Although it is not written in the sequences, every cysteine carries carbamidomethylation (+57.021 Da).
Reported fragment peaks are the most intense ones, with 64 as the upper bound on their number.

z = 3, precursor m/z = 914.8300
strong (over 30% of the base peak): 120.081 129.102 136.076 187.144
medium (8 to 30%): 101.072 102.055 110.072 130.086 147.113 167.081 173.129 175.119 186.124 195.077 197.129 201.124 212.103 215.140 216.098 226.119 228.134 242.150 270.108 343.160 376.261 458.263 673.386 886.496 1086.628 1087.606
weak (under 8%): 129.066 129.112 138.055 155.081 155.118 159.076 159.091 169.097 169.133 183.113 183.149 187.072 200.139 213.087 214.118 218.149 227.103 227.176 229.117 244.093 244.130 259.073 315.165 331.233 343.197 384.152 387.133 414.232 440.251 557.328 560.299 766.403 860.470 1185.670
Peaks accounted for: 147.113 [y1], 218.149 [y2], 331.233 [y3], 560.299 [y5], 673.386 [y6], 886.496 [y8], 1086.628 [y10], 1185.670 [y11], 215.140 [b2], 458.263 [b4], 557.328 [b5], 129.102 [y1-H2O], 130.086 [y1-NH3], 200.139 [y2-H2O], 201.124 [y2-NH3], 197.129 [b2-H2O], 440.251 [b4-H2O], 187.144 [a2], 315.165 [internal QVS], 343.160 [internal LND], 343.197 [internal KDV], 414.232 [internal VSLN], 101.072 [immonium Q], 102.055 [immonium E]
Shortlist: {"TLKDVLNDSENKAQVSLNVLNDLAK isolated at M+1": "strong"}
Mods: none
Matched intensity: 48%
Cleavages seen: 11 of 24
Organism: Homo sapiens
Measured neutral mass: 2741.468 Da (M+1 peak)
Stretches of unproven order: T1-L2, K3-D4, L6-Q14, S16-L17, N18-V19, N21-D22

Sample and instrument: The sample was sourced from Homo sapiens. Sample conditions: material: fibroblast cells; treatment: interleukin 1-beta; extract: nuclear protein fraction; method: data-dependent LC-MS/MS, Q Exactive, label-free. Proteolysis: trypsin. How were the ions fragmented? By HCD.